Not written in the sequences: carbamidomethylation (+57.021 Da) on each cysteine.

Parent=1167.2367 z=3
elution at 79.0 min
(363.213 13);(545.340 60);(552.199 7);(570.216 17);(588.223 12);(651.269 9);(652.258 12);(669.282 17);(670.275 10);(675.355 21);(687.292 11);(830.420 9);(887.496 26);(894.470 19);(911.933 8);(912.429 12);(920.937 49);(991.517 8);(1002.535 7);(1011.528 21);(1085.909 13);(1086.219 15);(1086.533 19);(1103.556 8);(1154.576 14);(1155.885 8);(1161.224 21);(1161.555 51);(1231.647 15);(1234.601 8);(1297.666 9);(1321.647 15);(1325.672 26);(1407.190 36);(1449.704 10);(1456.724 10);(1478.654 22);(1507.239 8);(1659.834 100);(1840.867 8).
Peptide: EDNQTVYGMKPSQPHKPLQSMTDINDGLISR
P(correct): 99%
Mods: none
Monoisotopic mass: 3498.6872 Da
Intensity explained: 88%
Bonds covered: 15 of 30
Protein: Spore coat protein (BATR1942_02180, A0ABM5LUP9)
Location: 69-99
Species: Bacillus atrophaeus
Measured neutral mass: 3498.688 Da
Explained peaks:
(363.213 13) <internal PHK>;(545.340 60) <y5>;(552.199 7) <?>;(570.216 17) <b5-H2O>;(588.223 12) <b5>;(651.269 9) <?>;(652.258 12) <?>;(669.282 17) <b6-H2O>;(670.275 10) <b6-NH3>;(675.355 21) <internal PSQPHK>;(687.292 11) <b6>;(830.420 9) <y15++>;(887.496 26) <y8>;(894.470 19) <y16++>;(911.933 8) <b16-H2O++>;(912.429 12) <b16-NH3++>;(920.937 49) <b16++>;(991.517 8) <?>;(1002.535 7) <y9>;(1011.528 21) <y18++>;(1085.909 13) <?>;(1086.219 15) <?>;(1086.533 19) <y10-NH3>;(1103.556 8) <y10>;(1154.576 14) <?>;(1155.885 8) <?>;(1161.224 21) <precursor-H2O+++>;(1161.555 51) <precursor-NH3+++>;(1231.647 15) <y22++>;(1234.601 8) <y11>;(1297.666 9) <?>;(1321.647 15) <y12>;(1325.672 26) <y24++>;(1407.190 36) <y25++>;(1449.704 10) <y13>;(1456.724 10) <y26++>;(1478.654 22) <b13>;(1507.239 8) <y27++>;(1659.834 100) <y15>;(1840.867 8) <b16>.

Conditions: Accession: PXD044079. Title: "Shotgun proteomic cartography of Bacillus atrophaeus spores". Organism of origin: Bacillus atrophaeus ATCC 9372. Experimental condition: strain: ATCC 9372; material: spores; extract: SDS-PAGE single band, trypsin digest. Enzyme: trypsin. Spectra from Q Exactive HF.